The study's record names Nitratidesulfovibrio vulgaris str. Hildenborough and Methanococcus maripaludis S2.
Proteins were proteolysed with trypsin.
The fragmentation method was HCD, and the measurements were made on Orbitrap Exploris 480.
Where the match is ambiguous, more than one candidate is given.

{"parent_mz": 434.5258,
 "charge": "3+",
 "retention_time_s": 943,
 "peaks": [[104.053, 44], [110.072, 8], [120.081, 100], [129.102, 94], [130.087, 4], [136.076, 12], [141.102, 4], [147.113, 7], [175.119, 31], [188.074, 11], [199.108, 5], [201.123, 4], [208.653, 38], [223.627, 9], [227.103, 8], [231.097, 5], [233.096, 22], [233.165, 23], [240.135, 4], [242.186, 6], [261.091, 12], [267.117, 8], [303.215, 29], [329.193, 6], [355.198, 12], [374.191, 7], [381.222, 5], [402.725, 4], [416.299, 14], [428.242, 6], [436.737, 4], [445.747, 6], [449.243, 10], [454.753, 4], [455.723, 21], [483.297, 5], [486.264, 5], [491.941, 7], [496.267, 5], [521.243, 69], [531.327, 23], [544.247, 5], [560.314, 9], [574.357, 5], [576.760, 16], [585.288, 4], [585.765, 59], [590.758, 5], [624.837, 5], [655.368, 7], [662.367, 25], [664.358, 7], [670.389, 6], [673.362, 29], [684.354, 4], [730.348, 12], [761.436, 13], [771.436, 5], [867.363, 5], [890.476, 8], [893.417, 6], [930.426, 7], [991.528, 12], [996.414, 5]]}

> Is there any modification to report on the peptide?
The answer is no.

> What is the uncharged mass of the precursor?
1300.556 Da, calculated as (m/z − 1.00728) × 3.

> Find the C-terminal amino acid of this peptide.
It is arginine (R).

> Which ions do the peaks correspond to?
175.119 y1+ | 223.627 y3++ | 374.191 y6++ | 455.723 y7++ | 521.243 y8++ | 585.765 y9++ | 261.091 b2+ | 544.247 y4-NH3+ | 730.348 y6-NH3+ | 893.417 y7-NH3+ | 576.760 y9-H2O++ | 233.096 a2+ | 104.053 immonium M | 136.076 immonium Y

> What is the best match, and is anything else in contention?
1) MEMYSVDRDR, probability 0.99

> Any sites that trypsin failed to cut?
The chain stayed uncut after R8, which makes 1.

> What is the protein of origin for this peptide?
YcaO domain-containing protein (MMP1056, Q6LYD5, Methanococcus maripaludis), residues 371 to 380.

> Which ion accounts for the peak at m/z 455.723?
You are looking at y7++ at m/z 455.723, which corresponds to the last 7 residues (YSVDRDR), charge 2+.